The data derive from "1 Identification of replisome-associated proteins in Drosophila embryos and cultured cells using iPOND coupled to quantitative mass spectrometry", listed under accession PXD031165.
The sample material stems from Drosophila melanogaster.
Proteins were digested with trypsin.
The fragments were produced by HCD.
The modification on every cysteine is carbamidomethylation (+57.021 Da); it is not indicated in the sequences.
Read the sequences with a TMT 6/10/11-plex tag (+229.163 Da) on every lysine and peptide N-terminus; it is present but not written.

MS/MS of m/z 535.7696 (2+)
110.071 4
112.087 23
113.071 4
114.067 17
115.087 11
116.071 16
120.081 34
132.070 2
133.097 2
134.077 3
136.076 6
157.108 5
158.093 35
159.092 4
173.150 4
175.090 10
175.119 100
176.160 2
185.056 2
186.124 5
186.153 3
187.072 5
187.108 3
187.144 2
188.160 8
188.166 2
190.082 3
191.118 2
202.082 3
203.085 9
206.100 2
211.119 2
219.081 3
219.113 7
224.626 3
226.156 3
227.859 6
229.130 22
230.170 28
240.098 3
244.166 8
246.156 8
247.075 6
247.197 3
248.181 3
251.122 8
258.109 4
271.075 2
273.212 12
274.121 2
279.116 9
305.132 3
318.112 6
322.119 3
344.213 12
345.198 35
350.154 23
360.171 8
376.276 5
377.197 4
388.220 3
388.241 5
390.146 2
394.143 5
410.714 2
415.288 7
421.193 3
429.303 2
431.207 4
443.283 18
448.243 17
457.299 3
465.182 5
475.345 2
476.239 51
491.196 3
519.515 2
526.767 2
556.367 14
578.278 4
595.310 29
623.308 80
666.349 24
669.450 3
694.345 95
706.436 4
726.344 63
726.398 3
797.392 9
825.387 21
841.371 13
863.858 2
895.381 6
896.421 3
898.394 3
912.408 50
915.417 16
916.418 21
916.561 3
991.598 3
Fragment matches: [(175.119, "y1+ +R"), (246.156, "y2+ +A"), (377.197, "y3+ +M"), (595.310, "y5+ +FA"), (726.344, "y6+ +M"), (345.198, "b1+ +D"), (476.239, "b2+ +M"), (623.308, "b3+ +F"), (694.345, "b4+ +A"), (825.387, "b5+ +M"), (896.421, "b6+ +A"), (157.108, "y1-H2O+"), (158.093, "y1-NH3+"), (229.130, "y2-NH3+"), (360.171, "y3-NH3+"), (431.207, "y4-NH3+"), (578.278, "y5-NH3+"), (666.349, "a4+"), (797.392, "a5+"), (526.767, "parent-H2O++"), (175.090, "internal AM-CO"), (191.118, "internal FA-CO"), (203.085, "internal AM"), (219.113, "internal FA"), (251.122, "internal MF-CO"), (274.121, "internal AMA"), (279.116, "internal MF"), (350.154, "internal MFA"), (421.193, "internal FAMA"), (112.087, "Imm-R-NH3"), (120.081, "Imm-F"), (230.170, "cleaved tag")]
Likeliest peptide: DMFAMAR
Confidence: firm
Molecular formula: C43[13C]4H76N11[15N]O12S2 | Matched intensity: 65% | Backbone bonds with an ion: 6 of 6 | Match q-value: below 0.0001 | Protein match: AFG3 like matrix AAA peptidase subunit 2, isoform A (Afg3l2, Q8T4G5) | Taxon: Drosophila melanogaster